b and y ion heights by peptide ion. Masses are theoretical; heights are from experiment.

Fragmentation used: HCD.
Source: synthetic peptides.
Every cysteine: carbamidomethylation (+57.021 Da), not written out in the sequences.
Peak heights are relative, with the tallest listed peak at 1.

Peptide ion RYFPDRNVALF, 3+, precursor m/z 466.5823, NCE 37
{166.086, 1.00} <y1>
{279.170, 0.09} <y2>
{320.172, 0.03} <b2>
{418.214, 0.14} <b6++>
{466.253, 0.10} <y8++>
{467.240, 0.20} <b3>
{475.236, 0.38} <b7++>
{524.770, 0.37} <b8++>
{560.288, 0.44} <b9++>
{616.830, 0.04} <b10++>
{679.320, 0.15} <b5>

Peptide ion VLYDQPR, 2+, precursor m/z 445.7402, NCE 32
{175.119, 0.04} <y1>
{213.160, 0.12} <b2>
{272.172, 0.08} <y2>
{400.230, 0.33} <y3>
{515.257, 0.23} <y4>
{678.321, 1.00} <y5>
{791.405, 0.24} <y6>

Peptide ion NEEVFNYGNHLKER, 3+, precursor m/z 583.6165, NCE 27
{175.119, 0.04} <y1>
{244.093, 0.36} <b2>
{304.162, 0.03} <y2>
{373.135, 0.23} <b3>
{427.236, 0.05} <y7++>
{432.257, 0.04} <y3>
{472.204, 0.06} <b4>
{508.767, 0.11} <y8++>
{545.341, 0.03} <y4>
{565.789, 0.31} <y9++>
{639.323, 1.00} <y10++>
{682.399, 0.03} <y5>
{688.857, 0.64} <y11++>
{753.378, 0.94} <y12++>
{796.442, 0.02} <y6>
{817.900, 0.08} <y13++>
{853.464, 0.08} <y7>
{1016.527, 0.03} <y8>
{1130.570, 0.03} <y9>

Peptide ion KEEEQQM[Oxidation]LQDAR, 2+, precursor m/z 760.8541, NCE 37
{175.119, 0.15} <y1>
{246.156, 1.00} <y2>
{258.145, 0.07} <b2>
{361.183, 0.11} <y3>
{387.187, 0.06} <b3>
{460.195, 0.01} <b7++>
{489.242, 0.13} <y4>
{516.230, 0.05} <b4>
{602.326, 0.15} <y5>
{644.289, 0.03} <b5>
{749.361, 0.07} <y6>
{772.347, 0.04} <b6>
{877.420, 0.08} <y7>
{919.383, 0.02} <b7>
{1005.478, 0.08} <y8>
{1134.521, 0.04} <y9>
{1263.563, 0.07} <y10>
{1275.552, 0.03} <b10>
{1392.606, 0.06} <y11>

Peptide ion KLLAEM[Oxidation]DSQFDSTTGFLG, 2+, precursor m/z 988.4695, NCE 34
{189.123, 0.73} <y2>
{242.186, 0.22} <b2>
{336.192, 0.10} <y3>
{355.270, 0.59} <b3>
{426.307, 0.37} <b4>
{516.755, 0.25} <b9++>
{555.350, 0.41} <b5>
{590.289, 0.29} <b10++>
{647.803, 0.47} <b11++>
{691.319, 0.34} <b12++>
{702.385, 0.17} <b6>
{817.412, 0.46} <b7>
{904.444, 0.37} <b8>
{1032.503, 1.00} <b9>
{1179.571, 0.53} <b10>
{1294.598, 0.46} <b11>
{1381.630, 0.17} <b12>